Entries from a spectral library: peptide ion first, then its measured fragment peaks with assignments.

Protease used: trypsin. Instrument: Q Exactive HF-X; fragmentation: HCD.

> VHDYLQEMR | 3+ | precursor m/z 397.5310
101.072,3 = immonium Q
102.057,9 = immonium E
104.054,3 = immonium M
110.073,88 = immonium H
112.089,3 = immonium R-NH3
120.082,19
136.077,6 = immonium Y
138.068,3
158.094,6 = y1-NH3
166.063,8
173.131,3
175.121,30 = y1
185.167,3
200.142,3
212.121,3
215.142,36
231.116,8
237.137,3 = b2
239.116,10
243.136,11
249.127,21
257.143,10
268.112,9
271.180,3
285.138,44
288.206,5
300.935,4
306.162,6 = y2
352.164,8 = b3
368.177,9
386.189,5
389.256,36
391.206,70
400.212,58
414.182,22
419.218,3
435.207,6 = y3
444.159,4
464.741,21
469.226,3
470.228,3
473.748,13
487.237,4 = a4
497.222,6 = b4-H2O
500.751,3
504.284,9
511.751,3
515.231,10 = b4
520.257,29
520.759,31
529.263,44
538.269,16
538.770,18
546.244,7 = y4-NH3
561.306,55
563.272,3 = y4
618.328,5
628.317,3 = b5
644.343,11
662.354,100
669.275,3
672.340,8
781.400,4
799.416,18
Probability: 99%

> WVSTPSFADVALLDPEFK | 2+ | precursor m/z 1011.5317
120.082,8 = immonium F
127.088,6
129.104,8 = y1-H2O
130.067,10
136.077,7
147.115,10 = y1
159.094,60 = immonium W
173.131,25
186.130,6
187.090,6
201.126,58
207.115,6 = int. SF-CO
213.141,6
218.152,7
235.111,8 = int. SF
241.136,19
258.163,100 = a2
269.131,6
286.159,68 = b2
294.185,15 = y2
300.195,32
355.182,12 = b3-H2O
373.191,13 = b3
456.229,20 = b4-H2O
474.243,6 = b4
486.279,12
499.327,6
518.229,10 = int. PSFAD
520.283,71 = y4
576.321,58
617.301,7 = y5-H2O
635.310,17 = y5
640.311,6 = b6-H2O
684.336,14
688.339,8
707.364,23
712.849,6
748.400,16 = y6
774.910,19 = y14^2
801.428,6
825.436,5 = y15^2
836.406,12
854.398,7
861.484,13 = y7
863.400,25
932.521,19 = y8
970.553,6
983.476,41
993.509,6
1029.535,17
1031.584,11 = y9
1082.555,9
1139.568,24
1146.620,13 = y10
1217.652,15 = y11
1364.721,6 = y12
1367.664,32
1424.686,34
1451.751,6 = y13
1538.731,14
1539.712,21
1548.815,55 = y14
1724.828,5
1736.895,19 = y16
Probability: 99%